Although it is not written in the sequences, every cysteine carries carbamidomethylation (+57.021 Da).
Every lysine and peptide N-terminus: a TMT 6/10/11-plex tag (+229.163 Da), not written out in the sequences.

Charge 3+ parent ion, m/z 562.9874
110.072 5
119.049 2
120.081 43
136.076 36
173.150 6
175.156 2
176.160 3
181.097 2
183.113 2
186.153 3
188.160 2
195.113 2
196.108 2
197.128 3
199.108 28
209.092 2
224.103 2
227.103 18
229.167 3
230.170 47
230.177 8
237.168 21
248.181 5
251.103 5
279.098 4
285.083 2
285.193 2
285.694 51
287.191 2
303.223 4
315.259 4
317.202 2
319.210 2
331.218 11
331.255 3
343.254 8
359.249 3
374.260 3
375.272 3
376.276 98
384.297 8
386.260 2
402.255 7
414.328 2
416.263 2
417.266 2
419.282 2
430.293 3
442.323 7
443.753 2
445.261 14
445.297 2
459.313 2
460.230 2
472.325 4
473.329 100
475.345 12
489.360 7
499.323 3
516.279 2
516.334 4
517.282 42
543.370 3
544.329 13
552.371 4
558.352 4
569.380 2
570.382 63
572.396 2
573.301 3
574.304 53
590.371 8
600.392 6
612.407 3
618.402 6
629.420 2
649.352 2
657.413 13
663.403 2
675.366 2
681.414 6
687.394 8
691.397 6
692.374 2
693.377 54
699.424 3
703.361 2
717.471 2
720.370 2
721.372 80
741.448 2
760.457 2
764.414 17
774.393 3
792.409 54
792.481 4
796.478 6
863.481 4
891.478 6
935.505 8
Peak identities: y1 = 376.276; y2 = 473.329; y2++ = 237.168; y3 = 570.382; y3++ = 285.694; y4 = 699.424; y5 = 796.478; b1 = 331.218; b2 = 402.255; b3 = 517.282; b4 = 574.304; b5 = 721.372; b6 = 792.409; b7 = 891.478; y1-NH3 = 359.249; y3-H2O = 552.371; y4-H2O = 681.414; b5-H2O = 703.361; b6-H2O = 774.393; a1 = 303.223; a2 = 374.260; a5 = 693.377; a6 = 764.414; a7 = 863.481; PP internal = 195.113; VP internal = 197.128; PE-CO internal = 199.108; PE-H2O internal = 209.092; PE internal = 227.103; immonium F = 120.081; whole tag = 230.170
Top hit: TADGFAVPEPPK - 99%
Modifications: only the fixed ones; Explained intensity: 73%; Bonds covered: 11 of 11; Protein's organism: Homo sapiens; Neutral mass: 1685.940 Da

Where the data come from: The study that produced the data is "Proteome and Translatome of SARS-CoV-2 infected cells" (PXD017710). This sample is of Homo sapiens origin. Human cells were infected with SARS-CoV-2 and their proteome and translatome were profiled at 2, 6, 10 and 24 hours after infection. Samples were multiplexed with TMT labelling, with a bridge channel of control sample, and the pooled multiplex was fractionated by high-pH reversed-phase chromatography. Sample details: run type: fraction series; material: cells; fraction: 4. Digestion of the proteins employed trypsin. Run on Q Exactive HF, fragmented with HCD.